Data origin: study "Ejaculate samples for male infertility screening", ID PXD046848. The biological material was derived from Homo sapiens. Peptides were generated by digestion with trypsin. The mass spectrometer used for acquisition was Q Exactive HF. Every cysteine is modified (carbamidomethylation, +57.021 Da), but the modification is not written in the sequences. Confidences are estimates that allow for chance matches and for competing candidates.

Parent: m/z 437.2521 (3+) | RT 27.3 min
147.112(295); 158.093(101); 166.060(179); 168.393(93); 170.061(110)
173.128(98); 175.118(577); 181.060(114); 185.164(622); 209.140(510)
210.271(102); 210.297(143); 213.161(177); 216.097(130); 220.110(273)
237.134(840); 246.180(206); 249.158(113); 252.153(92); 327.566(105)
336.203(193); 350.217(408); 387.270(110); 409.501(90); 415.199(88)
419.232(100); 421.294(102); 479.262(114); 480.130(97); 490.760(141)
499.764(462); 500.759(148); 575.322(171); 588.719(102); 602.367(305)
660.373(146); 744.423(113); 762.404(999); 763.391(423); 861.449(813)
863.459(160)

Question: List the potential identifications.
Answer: VLVHVCGGTLVR
Assignment confidence: 0.99

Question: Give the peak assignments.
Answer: 158.093 is y1-NH3, 175.118 is y1, 185.164 is a2, 209.140 is internal VH-CO, 213.161 is b2, 216.097 is internal GGT, 237.134 is internal VH, 336.203 is internal VHV, 350.217 is internal LVH, 387.270 is y3, 490.760 is y9-H2O(2+), 499.764 is y9(2+), 602.367 is y6, 762.404 is y7, 861.449 is y8